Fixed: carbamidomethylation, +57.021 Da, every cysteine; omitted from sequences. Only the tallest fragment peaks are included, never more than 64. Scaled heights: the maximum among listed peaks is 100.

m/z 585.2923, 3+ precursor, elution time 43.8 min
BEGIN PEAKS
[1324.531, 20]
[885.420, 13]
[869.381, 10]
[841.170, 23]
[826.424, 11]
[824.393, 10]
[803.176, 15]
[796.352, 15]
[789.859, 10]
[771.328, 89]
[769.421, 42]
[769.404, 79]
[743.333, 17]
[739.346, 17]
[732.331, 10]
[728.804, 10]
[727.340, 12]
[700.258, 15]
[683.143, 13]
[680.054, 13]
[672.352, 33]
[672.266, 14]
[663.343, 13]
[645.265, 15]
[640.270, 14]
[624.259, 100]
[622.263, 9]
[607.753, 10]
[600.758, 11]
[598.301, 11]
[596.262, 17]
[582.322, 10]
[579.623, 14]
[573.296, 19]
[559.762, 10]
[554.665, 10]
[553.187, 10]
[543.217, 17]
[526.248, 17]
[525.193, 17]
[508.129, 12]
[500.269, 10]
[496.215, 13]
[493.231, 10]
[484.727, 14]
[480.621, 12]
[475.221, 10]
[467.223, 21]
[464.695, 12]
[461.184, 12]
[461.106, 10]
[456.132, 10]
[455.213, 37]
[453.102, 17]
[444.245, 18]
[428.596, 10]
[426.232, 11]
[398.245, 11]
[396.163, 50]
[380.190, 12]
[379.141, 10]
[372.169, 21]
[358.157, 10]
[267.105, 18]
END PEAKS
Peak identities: b(5) 624.259; b(6) 771.328; y(7) 769.404; internal PVEE 455.213; y(6) 672.352; y(4) 444.245; internal EEHE 525.193; internal PVEEA 526.248; internal EHEF 543.217; a(6) 743.333; a(5) 596.262; y(4)-H2O 426.232; b(3) 358.157; b(8)++ 493.231
Putative peptide: VEEHEFITPVEEAPK (high, 99%)
Modified residues: none
Elemental formula: C79H120N18O27
Explained intensity: 40%
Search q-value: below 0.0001
Neutral mass: 1752.855 Da

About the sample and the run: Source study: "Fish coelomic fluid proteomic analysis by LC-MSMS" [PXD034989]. The peptides come from proteins digested with trypsin. Instrument = timsTOF Pro.